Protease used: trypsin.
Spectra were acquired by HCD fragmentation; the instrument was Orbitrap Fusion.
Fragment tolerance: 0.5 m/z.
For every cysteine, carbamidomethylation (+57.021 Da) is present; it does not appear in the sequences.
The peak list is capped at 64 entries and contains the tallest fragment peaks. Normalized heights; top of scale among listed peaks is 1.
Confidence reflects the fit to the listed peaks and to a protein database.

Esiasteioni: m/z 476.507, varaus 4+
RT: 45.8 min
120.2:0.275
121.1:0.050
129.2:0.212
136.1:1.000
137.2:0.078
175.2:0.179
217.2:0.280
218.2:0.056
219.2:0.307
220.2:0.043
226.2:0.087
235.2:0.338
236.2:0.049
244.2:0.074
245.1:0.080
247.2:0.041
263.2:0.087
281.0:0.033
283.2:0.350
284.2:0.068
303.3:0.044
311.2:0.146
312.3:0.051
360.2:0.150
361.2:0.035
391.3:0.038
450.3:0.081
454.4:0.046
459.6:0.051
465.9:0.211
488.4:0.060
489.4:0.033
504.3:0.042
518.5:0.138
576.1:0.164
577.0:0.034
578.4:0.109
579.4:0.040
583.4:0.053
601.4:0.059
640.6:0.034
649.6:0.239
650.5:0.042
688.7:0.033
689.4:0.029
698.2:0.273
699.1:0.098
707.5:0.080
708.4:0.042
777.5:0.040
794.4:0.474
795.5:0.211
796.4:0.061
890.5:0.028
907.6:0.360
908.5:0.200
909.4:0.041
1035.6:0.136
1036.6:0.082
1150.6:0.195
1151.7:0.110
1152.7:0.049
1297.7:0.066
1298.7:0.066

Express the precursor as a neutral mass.
Neutral mass: 1901.999 Da; formula: (m/z − 1.00728) × 4.

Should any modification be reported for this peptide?
Modifications to report: none.

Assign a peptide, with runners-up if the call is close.
1. VFYVPFDKLSEQFKR (prob. 99%)

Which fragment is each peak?
y1 at 175.2, y2 at 303.3, y3 at 450.3, y4 at 578.4, y5 at 707.5, y6 at 794.4, y7 at 907.6, y7^2 at 454.4, y8 at 1035.6, y8^2 at 518.5, y9 at 1150.6, y9^2 at 576.1, y10 at 1297.7, y10^2 at 649.6, y11^2 at 698.2, y11^3 at 465.9, b2 at 247.2, y6-NH3 at 777.5, y7-NH3 at 890.5, a2 at 219.2, immonium F at 120.2, immonium Y at 136.1, y4+i at 579.4, y5+i at 708.4, y6+i at 795.5, y7+i at 908.5, y8+i at 1036.6, y9+i at 1151.7, y10+i at 1298.7

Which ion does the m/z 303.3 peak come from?
The signal at m/z 303.3 is annotated y2: the last 2 residues (KR), charge 1+.

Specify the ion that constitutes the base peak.
The peak at m/z 136.1 belongs to immonium Y, i.e. the immonium ion of tyrosine.

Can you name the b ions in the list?
b2.